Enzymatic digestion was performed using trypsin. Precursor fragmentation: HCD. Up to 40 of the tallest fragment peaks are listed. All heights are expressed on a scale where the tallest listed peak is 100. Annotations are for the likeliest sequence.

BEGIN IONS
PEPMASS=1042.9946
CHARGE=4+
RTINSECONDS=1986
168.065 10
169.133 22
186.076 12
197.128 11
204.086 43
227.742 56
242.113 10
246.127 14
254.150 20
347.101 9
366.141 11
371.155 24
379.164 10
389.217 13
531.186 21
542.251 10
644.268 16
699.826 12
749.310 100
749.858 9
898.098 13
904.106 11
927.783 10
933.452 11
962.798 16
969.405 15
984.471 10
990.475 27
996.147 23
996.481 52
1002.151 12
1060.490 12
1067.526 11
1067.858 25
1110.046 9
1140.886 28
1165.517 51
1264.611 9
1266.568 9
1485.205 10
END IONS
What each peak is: 749.310 [y(7)], 1165.517 [y(11)], 1140.886 [b(33)³⁺], 1067.858 [b(31)³⁺ 13C], 371.155 [PSGE internal], 531.186 [PSGEC[+57.0215] internal], 254.150 [PVG internal], 644.268 [PSGEC[+57.0215]I internal], 969.405 [y(9)], 1002.151 [b(29)³⁺], 699.826 [b(13)-NH3²⁺], 1067.526 [b(31)³⁺], 379.164 [y(3)], 542.251 [b(10)-H2O²⁺], 1485.205 [y(29)²⁺], 242.113 [PSG internal], 1110.046 [b(21)-NH3²⁺], 347.101 [GEC[+57.0215] internal], 1266.568 [y(12)]
Best hit: QPSIASQHHDVTNVSTPTHVVFSSSTASTPVGYPSGEC[+57.0215]IS (prob. 0.60)
Precursor neutral mass: 4167.949 Da